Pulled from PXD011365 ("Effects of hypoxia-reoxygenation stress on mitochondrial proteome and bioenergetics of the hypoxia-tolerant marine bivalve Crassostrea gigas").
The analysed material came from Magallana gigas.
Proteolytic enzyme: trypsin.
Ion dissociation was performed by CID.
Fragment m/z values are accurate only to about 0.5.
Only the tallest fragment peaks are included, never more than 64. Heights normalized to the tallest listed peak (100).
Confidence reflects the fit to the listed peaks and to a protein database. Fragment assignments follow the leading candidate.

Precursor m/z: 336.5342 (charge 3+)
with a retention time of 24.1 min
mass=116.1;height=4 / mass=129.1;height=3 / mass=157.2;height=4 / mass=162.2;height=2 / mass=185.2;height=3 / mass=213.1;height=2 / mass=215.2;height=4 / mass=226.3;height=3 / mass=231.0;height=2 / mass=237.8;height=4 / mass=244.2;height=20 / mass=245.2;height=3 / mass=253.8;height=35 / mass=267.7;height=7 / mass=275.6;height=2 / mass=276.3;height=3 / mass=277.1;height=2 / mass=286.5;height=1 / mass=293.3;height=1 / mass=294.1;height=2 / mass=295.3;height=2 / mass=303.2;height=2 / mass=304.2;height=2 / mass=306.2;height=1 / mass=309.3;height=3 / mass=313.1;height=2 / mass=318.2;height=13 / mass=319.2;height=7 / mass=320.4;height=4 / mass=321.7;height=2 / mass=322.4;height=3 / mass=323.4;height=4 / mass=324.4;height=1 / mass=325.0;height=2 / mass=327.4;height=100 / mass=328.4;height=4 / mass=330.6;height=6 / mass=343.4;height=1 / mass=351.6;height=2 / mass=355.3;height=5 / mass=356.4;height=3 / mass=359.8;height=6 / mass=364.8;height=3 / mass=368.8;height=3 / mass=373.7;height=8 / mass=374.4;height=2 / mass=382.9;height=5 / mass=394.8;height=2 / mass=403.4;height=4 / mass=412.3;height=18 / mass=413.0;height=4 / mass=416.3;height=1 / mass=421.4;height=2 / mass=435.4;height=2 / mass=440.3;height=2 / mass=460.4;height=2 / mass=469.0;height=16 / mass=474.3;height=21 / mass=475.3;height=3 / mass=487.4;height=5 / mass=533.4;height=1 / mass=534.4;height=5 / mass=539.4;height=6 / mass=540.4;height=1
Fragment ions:
  244.2 y2 +PK
  474.3 y4 +TE
  412.3 y7(2+) +HVI
  469.0 y8(2+) +I
  185.2 b2 +AI
  534.4 b5 +HVI
  318.2 b6(2+) +T
  475.3 y4 iso1
Putative IDs:
- AIHVITEPK 0.99
Mass error: -0.4 ppm
Share of listed intensity explained: 25%
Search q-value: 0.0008
Protein's organism: Magallana gigas
Order taken from the database: H3-I5, P8-K9